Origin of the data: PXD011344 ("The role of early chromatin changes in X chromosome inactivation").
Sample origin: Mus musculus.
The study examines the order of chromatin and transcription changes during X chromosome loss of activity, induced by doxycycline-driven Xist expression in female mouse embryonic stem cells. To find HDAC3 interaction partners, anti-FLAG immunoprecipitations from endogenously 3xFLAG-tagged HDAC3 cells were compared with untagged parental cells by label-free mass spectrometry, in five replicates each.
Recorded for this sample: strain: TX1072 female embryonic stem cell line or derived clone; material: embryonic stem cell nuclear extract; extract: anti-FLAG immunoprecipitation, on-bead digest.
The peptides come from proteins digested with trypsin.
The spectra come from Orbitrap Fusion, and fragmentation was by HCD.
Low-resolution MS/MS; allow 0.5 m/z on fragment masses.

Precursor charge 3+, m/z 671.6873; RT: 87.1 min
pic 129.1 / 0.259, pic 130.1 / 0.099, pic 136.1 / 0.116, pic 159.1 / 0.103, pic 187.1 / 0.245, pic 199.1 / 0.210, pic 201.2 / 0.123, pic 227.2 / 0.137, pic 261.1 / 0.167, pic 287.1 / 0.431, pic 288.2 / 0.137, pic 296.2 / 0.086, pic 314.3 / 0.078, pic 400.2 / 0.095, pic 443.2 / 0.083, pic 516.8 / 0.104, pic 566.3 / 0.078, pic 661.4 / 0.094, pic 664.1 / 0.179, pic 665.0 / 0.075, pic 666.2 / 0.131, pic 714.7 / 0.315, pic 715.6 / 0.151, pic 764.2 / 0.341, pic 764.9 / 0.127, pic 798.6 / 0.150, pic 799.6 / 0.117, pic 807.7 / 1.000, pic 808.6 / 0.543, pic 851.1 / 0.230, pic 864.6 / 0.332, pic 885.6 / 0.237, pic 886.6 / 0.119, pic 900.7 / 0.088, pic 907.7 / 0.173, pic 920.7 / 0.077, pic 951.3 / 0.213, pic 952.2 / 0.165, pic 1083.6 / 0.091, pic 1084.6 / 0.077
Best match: [Acetyl]-MLLSVTSRPGISTFGYNK (99%)
Mass error: -0.0 ppm
Share of listed intensity explained: 42%
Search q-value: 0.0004
Protein's organism: Mus musculus
Observed mass: 2012.040 Da
Stretches of unproven order: S7-R8, P9-Y16, N17-K18
Interpreted peaks:
261.1	y2
1083.6	y10
664.1	y12^2
443.2	y12^3
714.7	y13^2
764.2	y14^2
807.7	y15^2
920.7	y17^2
287.1	b2
400.2	b3
129.1	y1-H2O
136.1	imm(Y)